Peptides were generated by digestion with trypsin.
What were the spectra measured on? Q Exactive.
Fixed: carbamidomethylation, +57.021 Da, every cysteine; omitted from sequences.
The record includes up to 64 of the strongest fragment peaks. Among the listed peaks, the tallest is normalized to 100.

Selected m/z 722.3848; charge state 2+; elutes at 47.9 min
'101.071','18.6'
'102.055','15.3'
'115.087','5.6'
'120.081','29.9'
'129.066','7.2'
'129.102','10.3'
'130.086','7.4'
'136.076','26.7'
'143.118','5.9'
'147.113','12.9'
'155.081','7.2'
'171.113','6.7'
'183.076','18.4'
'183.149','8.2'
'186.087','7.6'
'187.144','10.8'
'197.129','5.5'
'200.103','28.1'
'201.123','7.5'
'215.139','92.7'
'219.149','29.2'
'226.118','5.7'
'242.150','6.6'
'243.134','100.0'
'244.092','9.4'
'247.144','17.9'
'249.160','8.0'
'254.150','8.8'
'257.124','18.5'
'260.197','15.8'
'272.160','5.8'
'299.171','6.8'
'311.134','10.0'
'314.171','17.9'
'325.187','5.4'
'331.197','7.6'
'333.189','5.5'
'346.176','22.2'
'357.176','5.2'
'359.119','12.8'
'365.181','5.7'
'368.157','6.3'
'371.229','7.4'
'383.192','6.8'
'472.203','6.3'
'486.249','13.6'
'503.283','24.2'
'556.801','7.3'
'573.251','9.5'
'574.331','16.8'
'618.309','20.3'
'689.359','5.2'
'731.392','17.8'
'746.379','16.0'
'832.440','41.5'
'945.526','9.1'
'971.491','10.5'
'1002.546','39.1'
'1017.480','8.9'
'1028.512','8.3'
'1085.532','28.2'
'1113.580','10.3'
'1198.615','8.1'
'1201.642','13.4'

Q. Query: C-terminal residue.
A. Lysine, symbol K.

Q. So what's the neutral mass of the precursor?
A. With 1.00728 as the proton mass, (m/z − 1.00728) × 2 = 1442.755 Da.

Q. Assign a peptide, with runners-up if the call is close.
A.
1) LEAQGITLDNELK (confidence 90%)

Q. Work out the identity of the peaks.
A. 147.113 (y1), 260.197 (y2), 503.283 (y4), 618.309 (y5), 731.392 (y6), 832.440 (y7), 945.526 (y8), 1002.546 (y9), 1201.642 (y11), 243.134 (b2), 314.171 (b3), 129.102 (y1-H2O), 130.086 (y1-NH3), 371.229 (y3-H2O), 1113.580 (y10-NH3), 556.801 (y10-H2O 2+), 215.139 (a2), 143.118 (int GI-CO), 171.113 (int GI), 186.087 (int QG), 200.103 (int AQ), 244.092 (int NE), 254.150 (int GIT-H2O), 257.124 (int AQG), 272.160 (int GIT), 299.171 (int QGI), 357.176 (int NEL), 359.119 (int DNE), 472.203 (int LDNE), 101.071 (immonium Q), 102.055 (immonium E)

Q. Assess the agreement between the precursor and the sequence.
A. Against the calculated m/z of 722.3881, the error is -4.6 ppm.

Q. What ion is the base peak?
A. m/z 243.134: b2, the first 2 residues (LE), charge 1+.

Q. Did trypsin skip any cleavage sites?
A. There are none.